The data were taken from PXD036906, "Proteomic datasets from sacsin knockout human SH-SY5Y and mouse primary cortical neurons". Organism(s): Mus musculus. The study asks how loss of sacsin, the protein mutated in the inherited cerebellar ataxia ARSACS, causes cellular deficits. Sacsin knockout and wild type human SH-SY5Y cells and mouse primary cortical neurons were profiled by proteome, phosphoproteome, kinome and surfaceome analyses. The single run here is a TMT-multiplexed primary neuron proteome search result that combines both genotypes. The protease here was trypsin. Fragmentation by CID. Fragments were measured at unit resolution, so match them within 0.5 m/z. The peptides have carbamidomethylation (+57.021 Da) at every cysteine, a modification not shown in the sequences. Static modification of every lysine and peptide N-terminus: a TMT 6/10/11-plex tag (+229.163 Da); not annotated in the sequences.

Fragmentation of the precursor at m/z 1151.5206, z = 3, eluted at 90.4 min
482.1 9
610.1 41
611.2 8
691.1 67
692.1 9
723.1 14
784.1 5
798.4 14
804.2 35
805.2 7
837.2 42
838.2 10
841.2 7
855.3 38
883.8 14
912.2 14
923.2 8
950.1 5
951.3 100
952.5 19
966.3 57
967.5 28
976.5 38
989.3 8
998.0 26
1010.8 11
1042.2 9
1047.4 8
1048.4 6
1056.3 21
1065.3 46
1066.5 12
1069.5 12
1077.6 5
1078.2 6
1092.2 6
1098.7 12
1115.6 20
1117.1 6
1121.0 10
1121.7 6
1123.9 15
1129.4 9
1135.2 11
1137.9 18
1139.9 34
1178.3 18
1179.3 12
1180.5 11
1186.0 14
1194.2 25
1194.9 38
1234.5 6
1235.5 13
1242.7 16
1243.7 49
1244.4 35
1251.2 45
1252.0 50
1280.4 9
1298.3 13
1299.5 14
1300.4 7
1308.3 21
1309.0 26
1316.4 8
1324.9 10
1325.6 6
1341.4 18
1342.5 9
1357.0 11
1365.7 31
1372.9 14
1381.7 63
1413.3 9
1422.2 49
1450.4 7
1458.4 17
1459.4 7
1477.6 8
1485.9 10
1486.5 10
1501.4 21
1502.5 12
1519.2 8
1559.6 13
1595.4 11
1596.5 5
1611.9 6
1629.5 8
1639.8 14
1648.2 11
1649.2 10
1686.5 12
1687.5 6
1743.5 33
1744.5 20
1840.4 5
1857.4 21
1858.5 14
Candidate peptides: {"SVCDLFPSYCHNGGQCYLVENIGAFCR": 0.99}
Monoisotopic mass: 3451.5409 Da | Error: -0.3 ppm | Explained intensity: 68% | Cleavages seen: 21 of 26 | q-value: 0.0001 | Protein match: Chondroitin sulfate proteoglycan 5 (Cspg5, Q71M36) | Species: Mus musculus | Neutral mass: 3451.540 Da
Peak assignments:
b6: 951.3
b4: 691.1
y23++: 1381.7
y8: 966.3
y21++: 1252.0
b19++: 1243.7
b22++: 1422.2
y9: 1065.3
y7: 837.2
y5: 610.1
b15++: 976.5
b12++: 855.3
b18++: 1194.9
b5: 804.2
y15: 1743.5
b21++: 1365.7
y17++: 998.0
b20++: 1309.0
b16++: 1056.3
y12: 1501.4
y15 isotope: 1744.5
y11: 1341.4
y10: 1178.3
b17++: 1137.9
b10: 1458.4
y6: 723.1
b13++ or y22+++: 883.8
b14++: 912.2
b26++: 1639.8
b20-H2O++: 1299.5
b11++: 798.4
b9: 1298.3
b25++ or y26-H2O++: 1559.6
y12 isotope: 1502.5
y9 isotope: 1066.5
y10 isotope: 1179.3
y14: 1686.5
b24++: 1485.9
y22++: 1324.9
y7 isotope: 838.2
b4 isotope: 692.1
y11 isotope: 1342.5
y3: 482.1
b9-H2O: 1280.4
y25++: 1519.2
b16-H2O++ or y9-H2O: 1047.4
y5 isotope: 611.2
a6: 923.2
y13: 1629.5
b10 isotope: 1459.4
b23++: 1450.4
b5 isotope: 805.2
y14 isotope: 1687.5
y18++: 1078.2